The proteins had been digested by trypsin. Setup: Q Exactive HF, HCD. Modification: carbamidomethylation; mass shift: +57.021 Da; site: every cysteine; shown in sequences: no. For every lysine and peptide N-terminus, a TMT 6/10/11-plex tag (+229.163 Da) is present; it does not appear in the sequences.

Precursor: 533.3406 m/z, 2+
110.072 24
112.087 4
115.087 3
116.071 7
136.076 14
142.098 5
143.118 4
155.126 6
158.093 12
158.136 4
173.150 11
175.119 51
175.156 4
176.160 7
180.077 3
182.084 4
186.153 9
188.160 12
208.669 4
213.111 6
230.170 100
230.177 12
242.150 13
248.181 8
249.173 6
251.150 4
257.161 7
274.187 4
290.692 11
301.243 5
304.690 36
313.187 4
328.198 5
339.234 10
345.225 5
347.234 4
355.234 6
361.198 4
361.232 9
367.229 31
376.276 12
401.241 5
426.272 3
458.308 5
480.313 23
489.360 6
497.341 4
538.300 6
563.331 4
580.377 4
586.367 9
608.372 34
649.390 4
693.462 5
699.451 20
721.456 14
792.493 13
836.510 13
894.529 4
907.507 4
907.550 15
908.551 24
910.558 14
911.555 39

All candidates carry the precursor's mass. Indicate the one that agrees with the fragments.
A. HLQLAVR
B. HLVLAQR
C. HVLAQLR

Which one? A, HLQLAVR. Totals of matched b and y ions: 12 for A, 5 for B and 3 for C.

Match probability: 99%
Peak labels: 110.072 = imm H, 112.087 = imm R-NH3, 158.093 = y1-NH3, 175.119 = y1, 230.170 = cleaved tag, 257.161 = y2-NH3, 274.187 = y2, 313.187 = int QLA, 328.198 = y3-NH3, 339.234 = a1, 345.225 = y3, 355.234 = int LQL, 361.232 = b4²⁺, 367.229 = b1, 426.272 = int LQLA, 458.308 = y4, 480.313 = b2, 580.377 = a3, 586.367 = y5, 608.372 = b3, 693.462 = a4, 699.451 = y6, 721.456 = b4, 792.493 = b5